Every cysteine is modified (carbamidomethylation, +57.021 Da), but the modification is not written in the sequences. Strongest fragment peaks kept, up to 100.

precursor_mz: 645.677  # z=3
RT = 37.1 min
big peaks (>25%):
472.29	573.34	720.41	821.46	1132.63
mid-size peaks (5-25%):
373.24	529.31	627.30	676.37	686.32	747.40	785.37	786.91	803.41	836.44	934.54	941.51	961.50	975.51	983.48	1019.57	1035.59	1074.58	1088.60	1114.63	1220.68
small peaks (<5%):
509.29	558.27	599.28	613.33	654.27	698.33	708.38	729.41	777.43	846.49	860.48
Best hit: VESELSASPTITFTVTPR
Posterior probability: 90%
Could also be: none in contention
PTMs: none
Molecular formula: C85H139N21O30
Calculated monoisotopic mass: 1933.9997 Da
Share of listed intensity explained: 69%
Backbone bonds with an ion: 7 of 17
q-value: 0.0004
Measured neutral mass: 1934.009 Da
Residues whose order the peaks leave open: V1-S8, V15-R18
Peak labels: 472.29 = y4, 573.34 = y5, 720.41 = y6, 821.46 = y7, 934.54 = y8, 1035.59 = y9, 1132.63 = y10, 509.29 = y9-H2O 2+, 1114.63 = y10-H2O, 627.30 = b6-H2O, 698.33 = b7-H2O, 785.37 = b8-H2O, 983.48 = b10-H2O

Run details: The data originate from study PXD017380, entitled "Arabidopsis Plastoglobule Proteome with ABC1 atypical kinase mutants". Sample source (organism): Arabidopsis thaliana. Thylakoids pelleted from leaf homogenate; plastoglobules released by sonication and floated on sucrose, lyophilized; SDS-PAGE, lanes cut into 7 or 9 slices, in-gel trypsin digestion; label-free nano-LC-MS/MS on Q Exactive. Sample details: strain: Col-0; time: 2.5 weeks growth; medium: soil, 16 hour photoperiod. The enzyme used for digestion was trypsin. The peptides were measured on Q Exactive.